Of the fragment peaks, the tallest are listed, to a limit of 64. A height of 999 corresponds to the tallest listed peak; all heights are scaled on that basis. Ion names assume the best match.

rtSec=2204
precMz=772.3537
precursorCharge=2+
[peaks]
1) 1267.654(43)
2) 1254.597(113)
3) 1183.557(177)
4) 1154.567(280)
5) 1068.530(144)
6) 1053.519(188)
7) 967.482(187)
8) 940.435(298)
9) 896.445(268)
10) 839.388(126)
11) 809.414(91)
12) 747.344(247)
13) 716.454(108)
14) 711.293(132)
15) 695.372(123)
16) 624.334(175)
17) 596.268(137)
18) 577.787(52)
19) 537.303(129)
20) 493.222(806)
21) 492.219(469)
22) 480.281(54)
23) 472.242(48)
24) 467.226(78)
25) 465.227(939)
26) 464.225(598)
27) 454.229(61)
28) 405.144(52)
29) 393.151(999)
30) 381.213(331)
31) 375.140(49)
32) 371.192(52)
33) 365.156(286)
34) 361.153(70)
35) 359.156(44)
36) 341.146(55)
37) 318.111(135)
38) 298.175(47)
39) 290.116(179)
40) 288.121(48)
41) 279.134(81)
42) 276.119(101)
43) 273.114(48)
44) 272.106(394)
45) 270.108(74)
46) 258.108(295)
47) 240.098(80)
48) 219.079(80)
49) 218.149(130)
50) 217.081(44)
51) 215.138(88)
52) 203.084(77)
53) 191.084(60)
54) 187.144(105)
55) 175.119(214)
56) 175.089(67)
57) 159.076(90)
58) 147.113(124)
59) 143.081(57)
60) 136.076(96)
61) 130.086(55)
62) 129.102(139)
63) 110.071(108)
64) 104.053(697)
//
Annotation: 104.053 (M immonium) | 272.106 (b3-H2O) | 381.213 (y3) | 896.445 (y9) | 967.482 (y10) | 290.116 (b3) | 1183.557 (y12) | 624.334 (y6) | 1068.530 (y11) | 129.102 (y1-H2O) | 318.111 (internal MAD) | 218.149 (y2) | 537.303 (y5) | 147.113 (y1) | 695.372 (y7) | 1254.597 (y13) | 136.076 (Y immonium) | 809.414 (y8) | 159.076 (b2) | 361.153 (b4) | 130.086 (y1-NH3) | 480.281 (y4) | 405.144 (internal SMAD) | 359.156 (internal ADTA)
Sequences that fit:
#1 ASMADTASNASGVYAK, probability 0.99
PTMs: none | Bonds covered: 14 of 15 | Source protein: BcDNA.LD23634 (BcDNA.LD23634, Q9V3Y5) | Species: Drosophila melanogaster | Neutral mass: 1542.693 Da

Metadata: Sample species: Drosophila melanogaster. enzyme=trypsin. Acquisition details: instrument Q Exactive, fragmentation HCD.